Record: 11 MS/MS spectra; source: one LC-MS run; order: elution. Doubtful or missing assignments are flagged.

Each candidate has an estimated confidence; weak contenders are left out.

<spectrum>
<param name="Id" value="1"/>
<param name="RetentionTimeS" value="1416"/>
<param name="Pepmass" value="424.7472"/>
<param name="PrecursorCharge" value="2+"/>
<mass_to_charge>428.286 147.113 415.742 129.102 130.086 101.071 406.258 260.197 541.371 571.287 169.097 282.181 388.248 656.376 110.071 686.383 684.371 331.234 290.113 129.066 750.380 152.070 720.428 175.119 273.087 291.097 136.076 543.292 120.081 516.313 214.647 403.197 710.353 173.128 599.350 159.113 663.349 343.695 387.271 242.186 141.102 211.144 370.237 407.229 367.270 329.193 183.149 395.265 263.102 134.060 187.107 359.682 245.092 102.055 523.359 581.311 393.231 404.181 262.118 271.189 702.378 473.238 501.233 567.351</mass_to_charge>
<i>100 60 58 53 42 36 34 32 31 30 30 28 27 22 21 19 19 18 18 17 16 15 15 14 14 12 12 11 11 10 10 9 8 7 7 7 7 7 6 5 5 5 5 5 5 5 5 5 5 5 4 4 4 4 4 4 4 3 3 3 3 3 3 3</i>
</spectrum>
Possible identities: no reliable match
Observed mass: 847.480 Da

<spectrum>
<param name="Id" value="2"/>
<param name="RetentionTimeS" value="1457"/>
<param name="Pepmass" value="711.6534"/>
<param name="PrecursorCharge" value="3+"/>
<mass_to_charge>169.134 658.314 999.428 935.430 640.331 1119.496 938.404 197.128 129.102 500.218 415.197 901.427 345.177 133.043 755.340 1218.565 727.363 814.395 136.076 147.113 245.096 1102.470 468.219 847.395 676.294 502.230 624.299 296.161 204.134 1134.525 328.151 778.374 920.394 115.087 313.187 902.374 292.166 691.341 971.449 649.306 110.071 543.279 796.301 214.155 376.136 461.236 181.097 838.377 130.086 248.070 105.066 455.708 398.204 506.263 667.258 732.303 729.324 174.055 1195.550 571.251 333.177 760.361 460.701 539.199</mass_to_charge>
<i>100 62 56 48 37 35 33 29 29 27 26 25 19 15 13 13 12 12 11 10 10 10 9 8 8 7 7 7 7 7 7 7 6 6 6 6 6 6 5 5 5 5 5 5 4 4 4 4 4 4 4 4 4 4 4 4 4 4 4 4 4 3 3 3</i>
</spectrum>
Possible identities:
1) YKVDGQSC(+57.02)PVPM(+15.99)MYQEGK (0.90)
2) YKVDGQSC(+57.02)PVPMM(+15.99)YQEGK (0.05)
PTMs: carbamidomethylation on C8 and oxidation on M12
Intensity explained: 41%
Observed mass: 2131.938 Da
Peaks accounted for, taking the likeliest candidate: 999.428 -> y8 | 935.430 -> y8-CH4SO | 938.404 -> b8 | 129.102 -> y1-H2O | 500.218 -> y8²⁺ | 133.043 -> immonium C(cam) | 755.340 -> y6 | 136.076 -> immonium Y | 147.113 -> y1 | 468.219 -> y8-CH4SO²⁺ | 624.299 -> y5 | 204.134 -> y2 | 1134.525 -> b10 | 778.374 -> b7 | 920.394 -> b8-H2O | 902.374 -> y7 | 292.166 -> b2 | 691.341 -> b6 | 796.301 -> int PM(+15.99)MYQE | 376.136 -> int PM(+15.99)M | 461.236 -> y4 | 838.377 -> y7-CH4SO | 130.086 -> y1-NH3 | 506.263 -> b4 | 667.258 -> int PM(+15.99)MYQ | 1195.550 -> y10 | 333.177 -> y3 | 760.361 -> b7-H2O | 460.701 -> b8-H2O²⁺ | 539.199 -> int PM(+15.99)MY

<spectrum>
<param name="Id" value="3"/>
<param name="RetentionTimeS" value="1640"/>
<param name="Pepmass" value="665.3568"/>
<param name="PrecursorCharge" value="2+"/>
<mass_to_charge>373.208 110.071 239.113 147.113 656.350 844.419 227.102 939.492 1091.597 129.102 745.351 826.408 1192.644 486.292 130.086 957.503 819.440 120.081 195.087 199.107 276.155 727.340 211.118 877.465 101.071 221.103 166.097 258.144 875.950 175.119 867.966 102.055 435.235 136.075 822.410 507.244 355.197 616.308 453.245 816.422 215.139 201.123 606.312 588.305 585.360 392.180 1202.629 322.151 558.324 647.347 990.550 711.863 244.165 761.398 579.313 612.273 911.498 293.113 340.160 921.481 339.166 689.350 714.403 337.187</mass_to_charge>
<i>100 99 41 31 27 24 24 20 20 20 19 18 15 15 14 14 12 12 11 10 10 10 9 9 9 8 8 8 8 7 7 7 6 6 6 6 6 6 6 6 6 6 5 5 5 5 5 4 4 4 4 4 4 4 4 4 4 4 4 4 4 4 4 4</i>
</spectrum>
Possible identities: no confident match
Observed mass: 1328.699 Da

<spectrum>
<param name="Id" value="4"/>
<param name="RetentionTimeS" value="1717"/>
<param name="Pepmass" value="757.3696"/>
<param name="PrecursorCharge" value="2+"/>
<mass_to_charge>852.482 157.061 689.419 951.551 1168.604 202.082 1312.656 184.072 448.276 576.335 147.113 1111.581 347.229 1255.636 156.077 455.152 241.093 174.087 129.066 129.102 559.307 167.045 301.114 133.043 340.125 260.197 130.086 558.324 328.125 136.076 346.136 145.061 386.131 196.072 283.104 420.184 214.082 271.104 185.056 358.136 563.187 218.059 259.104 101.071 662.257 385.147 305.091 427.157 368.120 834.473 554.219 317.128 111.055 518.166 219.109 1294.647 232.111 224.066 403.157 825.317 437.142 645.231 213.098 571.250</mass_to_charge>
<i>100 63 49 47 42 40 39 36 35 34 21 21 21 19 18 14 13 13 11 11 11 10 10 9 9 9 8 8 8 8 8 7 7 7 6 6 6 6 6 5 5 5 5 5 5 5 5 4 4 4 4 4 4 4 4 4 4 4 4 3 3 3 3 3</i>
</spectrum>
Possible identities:
1) (+57.02)-GSGSGC(+57.02)VYLQTSLK (0.55)
2) another sequence or form (0.45)
Observed mass: 1512.725 Da
Peaks accounted for: 852.482 -> y7 | 689.419 -> y6 | 951.551 -> y8 | 1168.604 -> y10 | 202.082 -> b2 | 1312.656 -> y12 | 184.072 -> b2-H2O | 448.276 -> y4 | 576.335 -> y5 | 147.113 -> y1 | 1111.581 -> y9 | 347.229 -> y3 | 1255.636 -> y11 | 241.093 -> b3-H2O | 174.087 -> a2 | 129.102 -> y1-H2O | 559.307 -> y5-NH3 | 133.043 -> immonium C(cam) | 260.197 -> y2 | 130.086 -> y1-NH3 | 558.324 -> y5-H2O | 328.125 -> b4-H2O | 136.076 -> immonium Y | 346.136 -> b4 | 145.061 -> int SG | 563.187 -> b6 | 218.059 -> int GC(+57.02) | 259.104 -> b3 | 101.071 -> immonium Q | 662.257 -> b7 | 385.147 -> b5-H2O | 305.091 -> int SGC(+57.02) | 834.473 -> y7-H2O | 317.128 -> int GC(+57.02)V | 1294.647 -> y12-H2O | 403.157 -> b5 | 825.317 -> b8

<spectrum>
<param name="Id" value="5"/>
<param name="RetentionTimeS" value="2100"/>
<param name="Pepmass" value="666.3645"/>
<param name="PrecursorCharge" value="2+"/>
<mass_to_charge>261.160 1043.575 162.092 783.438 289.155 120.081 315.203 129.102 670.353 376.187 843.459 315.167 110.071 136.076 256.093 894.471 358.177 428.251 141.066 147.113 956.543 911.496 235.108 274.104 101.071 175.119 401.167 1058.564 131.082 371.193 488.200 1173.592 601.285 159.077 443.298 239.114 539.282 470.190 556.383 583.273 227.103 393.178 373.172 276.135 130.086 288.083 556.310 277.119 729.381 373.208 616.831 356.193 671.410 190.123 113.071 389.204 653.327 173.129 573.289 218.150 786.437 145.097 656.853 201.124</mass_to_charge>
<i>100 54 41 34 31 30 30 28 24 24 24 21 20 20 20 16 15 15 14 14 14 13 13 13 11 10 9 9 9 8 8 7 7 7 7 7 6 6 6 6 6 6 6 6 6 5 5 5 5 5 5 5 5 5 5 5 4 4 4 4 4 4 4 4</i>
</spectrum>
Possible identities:
1) (+26.02)-VYSLGDDLKPAK (0.40)
2) another sequence or form (0.60)
Observed mass: 1330.714 Da
Peaks accounted for: 261.160 -> a2 | 1043.575 -> y10 | 289.155 -> b2 | 315.203 -> y3 | 129.102 -> y1-H2O | 376.187 -> b3 | 843.459 -> y8 | 136.076 -> immonium Y | 358.177 -> b3-H2O | 147.113 -> y1 | 956.543 -> y9 | 401.167 -> int LGDD | 443.298 -> y4 | 556.383 -> y5 | 373.172 -> int SLGD | 130.086 -> y1-NH3 | 288.083 -> int GDD | 671.410 -> y6 | 218.150 -> y2 | 786.437 -> y7 | 201.124 -> y2-NH3

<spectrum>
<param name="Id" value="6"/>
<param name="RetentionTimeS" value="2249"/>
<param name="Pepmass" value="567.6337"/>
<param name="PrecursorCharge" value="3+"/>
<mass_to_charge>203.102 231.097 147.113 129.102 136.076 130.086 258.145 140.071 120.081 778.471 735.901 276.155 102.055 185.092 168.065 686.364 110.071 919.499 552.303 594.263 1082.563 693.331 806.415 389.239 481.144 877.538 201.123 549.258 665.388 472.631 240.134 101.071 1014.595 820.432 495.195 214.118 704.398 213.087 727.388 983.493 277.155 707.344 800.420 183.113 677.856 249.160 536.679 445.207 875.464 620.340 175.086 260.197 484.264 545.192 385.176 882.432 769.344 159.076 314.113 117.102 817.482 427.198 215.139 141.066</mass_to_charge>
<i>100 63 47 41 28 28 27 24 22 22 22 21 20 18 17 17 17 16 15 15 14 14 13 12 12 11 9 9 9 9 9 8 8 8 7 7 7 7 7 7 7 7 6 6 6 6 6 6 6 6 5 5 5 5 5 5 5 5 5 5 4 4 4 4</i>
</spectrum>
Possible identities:
1) TEVNT(+27.99)NHVLIYIEK (0.85)
2) another sequence or form (0.15)
PTMs: formylation on T5
Intensity explained: 63%
Observed mass: 1699.879 Da
Peaks accounted for: 203.102 -> a2 | 231.097 -> b2 | 147.113 -> y1 | 129.102 -> y1-H2O | 136.076 -> immonium Y | 130.086 -> y1-NH3 | 258.145 -> y2-H2O | 778.471 -> y6 | 735.901 -> y12²⁺ | 276.155 -> y2 | 102.055 -> immonium E | 686.364 -> y11²⁺ | 110.071 -> immonium H | 552.303 -> y4 | 389.239 -> y3 | 877.538 -> y7 | 665.388 -> y5 | 1014.595 -> y8 | 495.195 -> int NT(+27.99)NH | 214.118 -> int VN | 213.087 -> b2-H2O | 727.388 -> y12-NH3²⁺ | 277.155 -> int IY | 800.420 -> y13²⁺ | 677.856 -> y11-NH3²⁺ | 249.160 -> int IY-CO | 620.340 -> y10-H2O²⁺

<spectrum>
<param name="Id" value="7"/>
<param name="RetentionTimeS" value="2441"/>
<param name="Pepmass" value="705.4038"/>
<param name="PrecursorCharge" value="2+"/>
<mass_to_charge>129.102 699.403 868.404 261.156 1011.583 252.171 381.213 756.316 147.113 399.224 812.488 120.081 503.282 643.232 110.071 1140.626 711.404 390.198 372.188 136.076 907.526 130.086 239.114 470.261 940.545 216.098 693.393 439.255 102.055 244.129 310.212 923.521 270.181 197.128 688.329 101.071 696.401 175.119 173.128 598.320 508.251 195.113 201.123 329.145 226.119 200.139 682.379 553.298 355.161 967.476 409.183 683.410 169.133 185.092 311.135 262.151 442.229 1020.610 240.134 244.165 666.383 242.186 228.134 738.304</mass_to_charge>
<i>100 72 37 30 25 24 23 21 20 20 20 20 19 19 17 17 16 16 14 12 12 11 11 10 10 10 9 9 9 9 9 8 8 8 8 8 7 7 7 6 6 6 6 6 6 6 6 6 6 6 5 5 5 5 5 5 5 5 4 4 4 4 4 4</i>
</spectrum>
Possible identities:
1) (+27.99)-LKEAQLPVIENK (0.90)
PTMs: formylation on the N-terminus
Intensity explained: 71%
Observed mass: 1408.793 Da
Peaks accounted for: 129.102 -> y1-H2O | 699.403 -> y6 | 261.156 -> y2 | 1011.583 -> y9 | 252.171 -> b2-H2O | 381.213 -> b3-H2O | 147.113 -> y1 | 399.224 -> b3 | 812.488 -> y7 | 503.282 -> y4 | 1140.626 -> y10 | 711.404 -> b6 | 390.198 -> y3 | 372.188 -> y3-H2O | 907.526 -> b8 | 130.086 -> y1-NH3 | 470.261 -> b4 | 940.545 -> y8 | 693.393 -> b6-H2O | 439.255 -> int PVIE | 102.055 -> immonium E | 244.129 -> y2-NH3 | 310.212 -> int LPV | 923.521 -> y8-NH3 | 270.181 -> b2 | 197.128 -> int PV | 101.071 -> immonium Q | 696.401 -> p-H2O²⁺ | 598.320 -> b5 | 329.145 -> int EAQ | 682.379 -> y6-NH3 | 553.298 -> int PVIEN | 683.410 -> a6 | 169.133 -> int PV-CO | 311.135 -> int EAQ-H2O | 442.229 -> int EAQL | 1020.610 -> b9 | 242.186 -> a2

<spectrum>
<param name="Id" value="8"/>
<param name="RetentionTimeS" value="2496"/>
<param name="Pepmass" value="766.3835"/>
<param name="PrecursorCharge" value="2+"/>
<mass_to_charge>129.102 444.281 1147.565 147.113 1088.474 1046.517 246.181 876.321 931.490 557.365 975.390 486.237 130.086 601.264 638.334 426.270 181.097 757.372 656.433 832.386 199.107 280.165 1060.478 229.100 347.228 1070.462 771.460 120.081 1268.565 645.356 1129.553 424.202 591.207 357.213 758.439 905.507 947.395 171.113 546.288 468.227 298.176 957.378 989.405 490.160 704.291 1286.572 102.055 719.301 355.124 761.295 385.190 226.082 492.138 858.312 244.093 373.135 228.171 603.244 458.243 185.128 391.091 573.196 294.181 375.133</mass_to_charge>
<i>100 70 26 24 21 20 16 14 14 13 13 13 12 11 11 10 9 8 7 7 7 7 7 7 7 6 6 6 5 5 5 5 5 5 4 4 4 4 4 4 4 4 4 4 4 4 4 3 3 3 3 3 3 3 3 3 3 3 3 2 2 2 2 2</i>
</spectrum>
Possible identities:
1) C(+39.99)IKTDC(+57.02)DVLPTVK (0.40)
2) another sequence or form (0.60)
Observed mass: 1530.752 Da
Peaks accounted for: 129.102 -> y1-H2O | 444.281 -> y4 | 1147.565 -> y10 | 147.113 -> y1 | 1088.474 -> b9 | 1046.517 -> y9 | 246.181 -> y2 | 876.321 -> b7 | 931.490 -> y8 | 557.365 -> y5 | 975.390 -> b8 | 486.237 -> b4 | 130.086 -> y1-NH3 | 601.264 -> b5 | 638.334 -> y11²⁺ | 426.270 -> y4-H2O | 181.097 -> int PT-H2O | 757.372 -> p-H2O²⁺ | 656.433 -> y6 | 199.107 -> int PT | 280.165 -> int PTV-H2O | 1060.478 -> a9 | 229.100 -> a2 | 347.228 -> y3 | 1070.462 -> b9-H2O | 771.460 -> y7 | 1268.565 -> b11-H2O | 1129.553 -> y10-H2O | 947.395 -> a8 | 171.113 -> int PT-CO | 468.227 -> b4-H2O | 298.176 -> int PTV | 957.378 -> b8-H2O | 490.160 -> int DC(+57.02)DV | 1286.572 -> b11 | 761.295 -> b6 | 385.190 -> b3 | 492.138 -> int TDC(+57.02)D | 858.312 -> b7-H2O | 228.171 -> y2-H2O | 458.243 -> a4 | 391.091 -> int DC(+57.02)D | 375.133 -> int C(+57.02)DV

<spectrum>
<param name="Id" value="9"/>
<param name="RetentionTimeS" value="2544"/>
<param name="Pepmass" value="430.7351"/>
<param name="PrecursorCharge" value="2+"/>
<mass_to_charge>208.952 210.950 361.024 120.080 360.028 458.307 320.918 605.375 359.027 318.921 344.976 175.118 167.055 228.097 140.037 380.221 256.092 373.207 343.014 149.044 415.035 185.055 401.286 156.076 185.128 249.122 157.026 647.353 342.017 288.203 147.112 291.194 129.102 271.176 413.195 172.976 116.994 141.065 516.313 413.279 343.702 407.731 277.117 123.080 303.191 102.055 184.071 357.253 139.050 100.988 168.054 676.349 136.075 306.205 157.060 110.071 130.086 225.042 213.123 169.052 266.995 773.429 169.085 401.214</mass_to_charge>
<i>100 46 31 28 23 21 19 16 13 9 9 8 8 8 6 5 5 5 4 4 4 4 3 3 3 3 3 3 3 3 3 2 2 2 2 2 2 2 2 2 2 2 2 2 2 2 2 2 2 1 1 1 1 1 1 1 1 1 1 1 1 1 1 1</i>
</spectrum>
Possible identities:
1) D(-18.01)SAFGLLR (0.60)
2) DS(-18.01)AFGLLR (0.30)
Observed mass: 859.456 Da
Peaks accounted for, taking the likeliest candidate: 120.080 -> immonium F | 458.307 -> y4 | 605.375 -> y5 | 175.118 -> y1 | 228.097 -> a3 | 256.092 -> b3 | 185.055 -> b2 | 401.286 -> y3 | 288.203 -> y2 | 271.176 -> y2-NH3 | 303.191 -> y5²⁺ | 157.060 -> a2

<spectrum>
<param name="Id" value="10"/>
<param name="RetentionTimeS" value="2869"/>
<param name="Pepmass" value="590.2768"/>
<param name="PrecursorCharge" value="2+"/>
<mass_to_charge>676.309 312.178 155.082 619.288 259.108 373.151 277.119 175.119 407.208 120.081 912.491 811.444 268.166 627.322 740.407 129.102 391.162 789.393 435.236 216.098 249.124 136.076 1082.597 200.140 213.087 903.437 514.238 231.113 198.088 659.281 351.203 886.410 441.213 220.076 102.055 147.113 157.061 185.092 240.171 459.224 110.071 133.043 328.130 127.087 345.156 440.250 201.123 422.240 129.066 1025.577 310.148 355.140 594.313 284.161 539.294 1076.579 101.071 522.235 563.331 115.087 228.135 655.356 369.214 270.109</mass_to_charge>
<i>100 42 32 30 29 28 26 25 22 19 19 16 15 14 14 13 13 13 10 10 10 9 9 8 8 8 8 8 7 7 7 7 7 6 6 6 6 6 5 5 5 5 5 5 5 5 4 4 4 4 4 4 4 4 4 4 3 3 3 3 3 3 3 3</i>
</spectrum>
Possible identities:
1) (+27.99)-FTNIGPDTMR (0.75)
2) FT(+27.99)NIGPDTMR (0.10)
Observed mass: 1178.539 Da
Peaks accounted for, taking the likeliest candidate: 676.309 -> y6 | 155.082 -> int GP | 619.288 -> y5 | 259.108 -> b2-H2O | 373.151 -> b3-H2O | 277.119 -> b2 | 175.119 -> y1 | 407.208 -> y3 | 120.081 -> immonium F | 268.166 -> int IGP | 391.162 -> b3 | 789.393 -> y7 | 216.098 -> int TN | 249.124 -> a2 | 200.140 -> int NI-CO | 213.087 -> int PD | 903.437 -> y8 | 198.088 -> int TN-H2O | 659.281 -> y6-NH3 | 886.410 -> y8-NH3 | 185.092 -> int PD-CO | 127.087 -> int GP-CO | 310.148 -> y5²⁺ | 522.235 -> y4 | 228.135 -> int NI | 270.109 -> int GPD

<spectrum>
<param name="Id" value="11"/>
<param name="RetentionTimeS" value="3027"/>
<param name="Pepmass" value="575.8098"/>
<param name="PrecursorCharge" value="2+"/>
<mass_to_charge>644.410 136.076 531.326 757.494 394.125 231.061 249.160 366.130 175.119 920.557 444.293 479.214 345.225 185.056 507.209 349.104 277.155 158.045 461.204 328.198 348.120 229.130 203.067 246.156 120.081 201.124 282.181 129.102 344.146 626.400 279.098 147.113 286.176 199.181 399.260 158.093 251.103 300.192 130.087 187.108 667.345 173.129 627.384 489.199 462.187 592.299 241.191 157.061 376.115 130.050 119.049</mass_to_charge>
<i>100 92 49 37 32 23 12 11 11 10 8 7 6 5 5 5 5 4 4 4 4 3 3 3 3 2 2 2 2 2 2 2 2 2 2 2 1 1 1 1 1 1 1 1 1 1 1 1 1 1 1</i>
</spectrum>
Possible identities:
1) N(+0.98)DYIISVVAR (0.98)
PTMs: deamidation on N1
Intensity explained: 92%
Observed mass: 1149.605 Da
Peaks accounted for: 644.410 -> y6 | 136.076 -> immonium Y | 531.326 -> y5 | 757.494 -> y7 | 394.125 -> b3 | 231.061 -> b2 | 249.160 -> int YI-CO | 366.130 -> a3 | 175.119 -> y1 | 920.557 -> y8 | 444.293 -> y4 | 479.214 -> a4 | 345.225 -> y3 | 507.209 -> b4 | 277.155 -> int YI | 328.198 -> y3-NH3 | 229.130 -> y2-NH3 | 203.067 -> a2 | 246.156 -> y2 | 201.124 -> int IS | 282.181 -> int ISV-H2O | 626.400 -> y6-H2O | 279.098 -> int DY | 286.176 -> int SVV | 399.260 -> int ISVV | 158.093 -> y1-NH3 | 251.103 -> int DY-CO | 300.192 -> int ISV | 187.108 -> int SV | 173.129 -> int IS-CO | 627.384 -> y6-NH3 | 489.199 -> b4-H2O | 376.115 -> b3-H2O

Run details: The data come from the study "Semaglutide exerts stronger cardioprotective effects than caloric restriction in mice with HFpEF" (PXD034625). Organism: Mus musculus. Digest: trypsin. Which fragmentation method? HCD.